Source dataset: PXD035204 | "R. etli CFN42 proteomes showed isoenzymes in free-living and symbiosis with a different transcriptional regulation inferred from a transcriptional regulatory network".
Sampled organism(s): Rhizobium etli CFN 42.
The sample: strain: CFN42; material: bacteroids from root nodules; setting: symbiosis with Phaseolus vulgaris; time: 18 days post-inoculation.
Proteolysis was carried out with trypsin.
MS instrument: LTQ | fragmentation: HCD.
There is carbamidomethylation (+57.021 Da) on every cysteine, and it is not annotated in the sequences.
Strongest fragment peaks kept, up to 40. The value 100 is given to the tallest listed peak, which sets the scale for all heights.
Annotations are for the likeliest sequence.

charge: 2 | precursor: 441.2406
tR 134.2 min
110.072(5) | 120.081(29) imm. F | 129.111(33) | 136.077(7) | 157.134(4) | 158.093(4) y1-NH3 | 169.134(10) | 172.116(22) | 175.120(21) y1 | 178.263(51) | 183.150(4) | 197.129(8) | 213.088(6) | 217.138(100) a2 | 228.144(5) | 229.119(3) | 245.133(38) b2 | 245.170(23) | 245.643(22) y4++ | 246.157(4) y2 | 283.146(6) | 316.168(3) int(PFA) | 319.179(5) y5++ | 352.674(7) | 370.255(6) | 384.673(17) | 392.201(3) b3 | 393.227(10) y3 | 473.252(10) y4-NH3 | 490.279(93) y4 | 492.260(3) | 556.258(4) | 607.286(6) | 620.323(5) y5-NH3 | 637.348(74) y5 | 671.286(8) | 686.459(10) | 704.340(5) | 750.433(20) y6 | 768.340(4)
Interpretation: MLFPFAR
Match confidence: confident
Competing matches: none close
Mods: none
Chemical formula: C43H64N10O8S
Precursor mass error: +4.2 ppm
Source protein: Protein-export protein SecB (secB, Q2KE96)
Residues: 110-116
Protein's organism: Rhizobium etli
Observed mass: 880.467 Da
Order not shown by the fragments: none